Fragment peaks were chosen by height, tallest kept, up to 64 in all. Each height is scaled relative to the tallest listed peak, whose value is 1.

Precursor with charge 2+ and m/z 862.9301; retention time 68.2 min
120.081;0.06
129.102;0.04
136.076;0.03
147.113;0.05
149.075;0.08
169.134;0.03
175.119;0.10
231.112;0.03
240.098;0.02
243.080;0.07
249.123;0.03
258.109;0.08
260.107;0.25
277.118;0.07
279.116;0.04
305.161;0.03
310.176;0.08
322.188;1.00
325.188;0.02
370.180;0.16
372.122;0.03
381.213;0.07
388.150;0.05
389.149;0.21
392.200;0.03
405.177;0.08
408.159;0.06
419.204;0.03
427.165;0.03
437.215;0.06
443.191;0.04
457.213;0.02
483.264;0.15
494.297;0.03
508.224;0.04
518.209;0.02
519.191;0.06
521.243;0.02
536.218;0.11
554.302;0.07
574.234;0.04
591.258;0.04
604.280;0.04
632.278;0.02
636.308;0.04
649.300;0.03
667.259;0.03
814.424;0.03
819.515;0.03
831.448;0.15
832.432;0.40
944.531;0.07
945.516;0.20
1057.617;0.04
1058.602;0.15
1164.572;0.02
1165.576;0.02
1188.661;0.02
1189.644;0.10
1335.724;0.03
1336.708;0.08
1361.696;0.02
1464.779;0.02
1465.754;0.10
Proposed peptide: MQEFMILPVGAAN[+0.9840]FR
Confidence in the match: confident
Error: +1.8 ppm
Intensity explained: 70%
Protein match: Alpha-enolase (ENO1, P06733)
Position in protein: 165-179
Protein's organism: Homo sapiens
Residues whose order the peaks leave open: M1-Q2, P8-V9, G10-A12
Marked peaks: immonium F (120.08), y1 (175.12), int(QE-H2O) (240.10), b2-NH3 (243.08), int(EF-CO) (249.12), int(QE) (258.11), b2 (260.11), int(EF) (277.12), int(FM) (279.12), y2-NH3 (305.16), y2 (322.19), int(PVGA) (325.19), b3-NH3 (372.12), b3 (389.15), int(FMI) (392.20), int(QEF) (405.18), int(EFM) (408.16), y3-H2O (419.20), y3 (437.22), a4 (508.22), b4-H2O (518.21), b4-NH3 (519.19), int(EFMI) (521.24), b4 (536.22), y6 (636.31), b5 (667.26), y8 (832.43), y9 (945.52), y10 (1058.60), y11 (1189.64), y12 (1336.71), y13 (1465.75)

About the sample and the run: Origin (species): Homo sapiens. Experimental condition: clinical group: histologically normal; time: adult; material: CD4+ T cells; extract: basic reversed-phase peptide fractionation; method: basic reversed-phase fractionation, LTQ Orbitrap Elite; fraction: 02. Fragmented by HCD.